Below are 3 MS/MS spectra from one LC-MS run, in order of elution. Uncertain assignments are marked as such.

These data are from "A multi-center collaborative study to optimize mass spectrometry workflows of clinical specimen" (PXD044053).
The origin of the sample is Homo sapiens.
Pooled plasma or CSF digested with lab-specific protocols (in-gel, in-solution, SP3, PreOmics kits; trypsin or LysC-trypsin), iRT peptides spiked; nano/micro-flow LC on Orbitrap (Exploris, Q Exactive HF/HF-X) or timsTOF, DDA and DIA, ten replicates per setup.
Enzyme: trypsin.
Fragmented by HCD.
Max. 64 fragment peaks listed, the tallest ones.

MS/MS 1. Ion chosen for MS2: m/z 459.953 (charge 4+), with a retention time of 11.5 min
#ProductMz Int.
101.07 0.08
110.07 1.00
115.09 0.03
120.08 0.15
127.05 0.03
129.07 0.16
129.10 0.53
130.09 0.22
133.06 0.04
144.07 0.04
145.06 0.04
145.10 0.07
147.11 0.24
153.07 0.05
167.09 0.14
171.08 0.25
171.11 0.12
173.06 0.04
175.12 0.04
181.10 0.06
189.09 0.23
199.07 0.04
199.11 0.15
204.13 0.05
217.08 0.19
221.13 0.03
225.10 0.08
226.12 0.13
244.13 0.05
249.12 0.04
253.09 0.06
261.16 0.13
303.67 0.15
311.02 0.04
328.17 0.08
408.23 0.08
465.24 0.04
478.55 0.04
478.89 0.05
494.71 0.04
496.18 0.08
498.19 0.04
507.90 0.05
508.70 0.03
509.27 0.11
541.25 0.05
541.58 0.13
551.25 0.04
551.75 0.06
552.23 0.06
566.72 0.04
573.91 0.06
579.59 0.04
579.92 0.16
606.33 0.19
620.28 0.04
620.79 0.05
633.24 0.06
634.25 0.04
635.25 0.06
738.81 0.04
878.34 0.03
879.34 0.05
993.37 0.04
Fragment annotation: 147.11 -> y1 +K, 261.16 -> y2 +N, 408.23 -> y3 +F, 509.27 -> y4 +T, 606.33 -> y5 +P, 303.67 -> y5^2, 551.25 -> y9^2, 217.08 -> b2 +TD, 129.10 -> y1-H2O, 130.09 -> y1-NH3, 244.13 -> y2-NH3, 199.07 -> b2-H2O, 189.09 -> a2, 171.11 -> internal-PT-CO, 181.10 -> internal-PT-H2O, 199.11 -> internal-PT, 221.13 -> internal-TF-CO, 225.10 -> internal-HD-CO, 249.12 -> internal-TF, 253.09 -> internal-HD, 496.18 -> internal-HDQD, 498.19 -> internal-DTSH(cam), 101.07 -> imm Q, 110.07 -> imm H, 120.08 -> imm F, 551.75 -> y9^2 iso1
Proposed peptides:
1) TDTSH(cam)HDQDHPTFNK (prob. 0.30)
2) TDTSHH(cam)DQDHPTFNK (prob. 0.30)
3) TDTSHHDQDH(cam)PTFNK (prob. 0.05)
Localization is not certain.

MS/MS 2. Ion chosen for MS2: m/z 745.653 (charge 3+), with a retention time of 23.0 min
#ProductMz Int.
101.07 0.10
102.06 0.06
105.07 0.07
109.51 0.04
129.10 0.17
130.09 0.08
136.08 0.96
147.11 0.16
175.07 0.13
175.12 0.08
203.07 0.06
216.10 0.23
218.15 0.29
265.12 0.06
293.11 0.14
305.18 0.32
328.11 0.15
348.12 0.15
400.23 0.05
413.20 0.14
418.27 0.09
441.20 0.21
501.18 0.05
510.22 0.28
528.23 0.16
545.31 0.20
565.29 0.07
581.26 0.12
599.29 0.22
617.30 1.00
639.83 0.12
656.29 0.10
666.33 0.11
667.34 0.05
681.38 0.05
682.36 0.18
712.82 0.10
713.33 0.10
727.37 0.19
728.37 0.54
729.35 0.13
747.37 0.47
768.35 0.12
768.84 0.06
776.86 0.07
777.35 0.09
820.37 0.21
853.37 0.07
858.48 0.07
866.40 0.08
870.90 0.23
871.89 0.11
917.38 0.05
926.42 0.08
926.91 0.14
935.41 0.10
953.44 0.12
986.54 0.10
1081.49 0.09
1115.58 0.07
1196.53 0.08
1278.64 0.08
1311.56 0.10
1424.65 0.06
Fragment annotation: 147.11 -> y1 +K, 565.29 -> y4 +HSH(cam), 666.33 -> y5 +T, 866.40 -> y7 +AE, 953.44 -> y8 +S, 1081.49 -> y9 +Q, 1196.53 -> y10 +D, 1311.56 -> y11 +D, 656.29 -> y11^2, 1424.65 -> y12 +L, 712.82 -> y12^2, 776.86 -> y13^2 +Q, 820.37 -> y14^2 +S, 870.90 -> y15^2 +T, 935.41 -> y16^2 +E, 203.07 -> b2 +DS, 129.10 -> y1-H2O, 130.09 -> y1-NH3, 768.35 -> y13-NH3^2, 926.42 -> y16-H2O^2, 926.91 -> y16-NH3^2, 348.12 -> b3-H2O, 175.07 -> a2, 101.07 -> imm Q, 102.06 -> imm E, 136.08 -> imm Y
Proposed peptides:
1) DSYETSQLDDQSAETHSH(cam)K (prob. 0.35)
2) DSYETSQLDDQSAETH(cam)SHK (prob. 0.35)
Localization is not certain.

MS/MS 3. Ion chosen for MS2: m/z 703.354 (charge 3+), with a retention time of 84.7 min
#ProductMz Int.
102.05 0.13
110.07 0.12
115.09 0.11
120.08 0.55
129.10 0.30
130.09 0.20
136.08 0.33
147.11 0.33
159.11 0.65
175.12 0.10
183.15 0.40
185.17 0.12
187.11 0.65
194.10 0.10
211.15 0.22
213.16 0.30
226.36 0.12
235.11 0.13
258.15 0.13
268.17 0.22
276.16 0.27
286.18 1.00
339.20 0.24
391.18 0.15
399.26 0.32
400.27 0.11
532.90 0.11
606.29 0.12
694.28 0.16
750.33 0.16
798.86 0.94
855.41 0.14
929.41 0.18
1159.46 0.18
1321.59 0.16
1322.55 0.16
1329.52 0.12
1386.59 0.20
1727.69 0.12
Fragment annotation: 147.11 -> y1 +K, 276.16 -> y2 +E, 391.18 -> y3 +N(deam), 929.41 -> y8, 1159.46 -> y10 +DD, 1386.59 -> y13 +GAV, 750.33 -> y14^2 +L, 798.86 -> y15^2 +P, 855.41 -> y16^2 +I, 187.11 -> b2 +SV, 286.18 -> b3 +V, 399.26 -> b4 +L, 129.10 -> y1-H2O, 130.09 -> y1-NH3, 258.15 -> y2-H2O, 268.17 -> b3-H2O, 159.11 -> a2, 183.15 -> internal-IP-CO, 185.17 -> internal-VL-CO, 211.15 -> internal-IP, 213.16 -> internal-VL, 339.20 -> internal-PLGA, 102.05 -> imm E, 110.07 -> imm H
Proposed peptides:
1) SVVLIPLGAVDDGEHSQN(deam)EK (prob. 0.98)